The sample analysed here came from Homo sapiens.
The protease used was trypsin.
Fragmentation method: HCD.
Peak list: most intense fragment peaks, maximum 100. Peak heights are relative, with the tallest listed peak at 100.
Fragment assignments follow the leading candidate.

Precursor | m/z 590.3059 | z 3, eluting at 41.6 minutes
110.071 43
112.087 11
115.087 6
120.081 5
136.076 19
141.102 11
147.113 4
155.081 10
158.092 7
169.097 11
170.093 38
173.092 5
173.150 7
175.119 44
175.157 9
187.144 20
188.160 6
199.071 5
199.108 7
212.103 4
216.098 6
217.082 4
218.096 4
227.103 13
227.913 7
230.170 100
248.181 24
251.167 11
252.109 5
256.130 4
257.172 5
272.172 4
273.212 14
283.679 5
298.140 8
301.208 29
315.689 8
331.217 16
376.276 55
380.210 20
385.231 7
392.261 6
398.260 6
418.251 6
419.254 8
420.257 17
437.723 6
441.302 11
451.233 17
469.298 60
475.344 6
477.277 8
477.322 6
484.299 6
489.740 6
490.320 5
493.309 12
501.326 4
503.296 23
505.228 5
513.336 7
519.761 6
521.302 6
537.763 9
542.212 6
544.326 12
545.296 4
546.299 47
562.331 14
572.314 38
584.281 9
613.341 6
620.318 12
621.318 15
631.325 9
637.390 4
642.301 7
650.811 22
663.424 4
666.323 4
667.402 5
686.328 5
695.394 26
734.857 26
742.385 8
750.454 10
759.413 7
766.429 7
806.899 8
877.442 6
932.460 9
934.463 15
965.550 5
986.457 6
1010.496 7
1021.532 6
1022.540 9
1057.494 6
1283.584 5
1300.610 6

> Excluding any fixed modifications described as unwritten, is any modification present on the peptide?
Yes (a TMT 6/10/11-plex tag on the N-terminus).

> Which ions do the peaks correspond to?
175.119 y1; 331.217 y2; 501.326 y4; 251.167 y4^2; 315.689 y5^2; 759.413 y6; 380.210 y6^2; 437.723 y7^2; 537.763 y9^2; 1300.610 y11; 650.811 y11^2; 686.328 y12^2; 734.857 y13^2; 301.208 b1; 398.260 b2; 469.298 b3; 695.394 b5; 766.429 b6; 1010.496 b8; 158.092 y1-NH3; 385.231 y3-NH3; 484.299 y4-NH3; 613.341 y5-NH3; 742.385 y6-NH3; 986.457 y8-NH3; 1057.494 y9-NH3; 1283.584 y11-NH3; 642.301 y11-NH3^2; 273.212 a1; 441.302 a3; 667.402 a5; 298.140 int(APE); 542.212 int(PEAED); 112.087 immonium R-NH3; 230.170 tag ion

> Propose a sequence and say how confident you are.
(tmt)-APAPEAEDEEVARR - confident, 99%

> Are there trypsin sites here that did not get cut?
1 altogether: after R13.

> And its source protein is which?
Retinol dehydrogenase 13 (RDH13, Q8NBN7), residues 295 to 308.

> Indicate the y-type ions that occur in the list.
y1, y2, y4, y5, y6, y7, y9, y11, y12 and y13.

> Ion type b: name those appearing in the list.
b1, b2, b3, b5, b6 and b8.